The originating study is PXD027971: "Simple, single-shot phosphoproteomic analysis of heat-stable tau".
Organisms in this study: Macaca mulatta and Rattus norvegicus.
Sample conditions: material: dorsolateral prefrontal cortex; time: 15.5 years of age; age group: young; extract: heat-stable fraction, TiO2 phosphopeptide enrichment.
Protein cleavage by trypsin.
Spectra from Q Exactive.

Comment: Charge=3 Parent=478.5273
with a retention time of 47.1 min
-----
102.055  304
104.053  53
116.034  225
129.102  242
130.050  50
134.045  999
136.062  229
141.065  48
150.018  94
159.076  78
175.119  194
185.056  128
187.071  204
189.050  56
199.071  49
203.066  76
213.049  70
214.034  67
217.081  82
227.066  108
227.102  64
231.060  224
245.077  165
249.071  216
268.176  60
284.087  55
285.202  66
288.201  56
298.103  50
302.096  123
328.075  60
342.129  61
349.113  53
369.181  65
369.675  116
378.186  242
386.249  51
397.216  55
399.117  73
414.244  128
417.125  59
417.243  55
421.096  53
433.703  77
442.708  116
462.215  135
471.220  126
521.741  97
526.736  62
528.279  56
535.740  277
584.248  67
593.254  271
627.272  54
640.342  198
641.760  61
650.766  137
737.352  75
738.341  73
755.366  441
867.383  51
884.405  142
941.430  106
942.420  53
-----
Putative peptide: KREPEDEGEDDD [very strong]
Modifications: none
Chemical formula: C55H84N16O29
Mass error: +0.7 ppm
Bond coverage: 9 of 11
Neutral mass: 1432.560 Da
Peak annotations: {"102.055": "Imm-E", "116.034": "y(1)-H2O", "134.045": "y(1)", "159.076": "int. EG-CO", "187.071": "int. EG", "217.081": "int. ED-CO", "227.066": "int. ED-H2O", "227.102": "int. EP", "231.060": "y(2)-H2O", "245.077": "int. ED", "249.071": "y(2)", "268.176": "b(2)-NH3", "284.087": "int. DEG-H2O", "285.202": "b(2)", "302.096": "int. DEG", "342.129": "int. PED", "369.181": "b(6)-H2O++", "369.675": "b(6)-NH3++", "378.186": "b(6)++", "386.249": "a(3)", "397.216": "b(3)-NH3", "414.244": "b(3)", "417.125": "int. GEDD", "433.703": "b(7)-H2O++", "442.708": "b(7)++", "462.215": "b(8)-H2O++", "471.220": "b(8)++", "526.736": "b(9)-H2O++", "535.740": "b(9)++", "584.248": "b(10)-H2O++", "593.254": "b(10)++", "640.342": "b(5)", "641.760": "b(11)-H2O++", "650.766": "b(11)++", "737.352": "b(6)-H2O", "738.341": "b(6)-NH3", "755.366": "b(6)", "867.383": "b(7)-NH3", "884.405": "b(7)", "941.430": "b(8)"}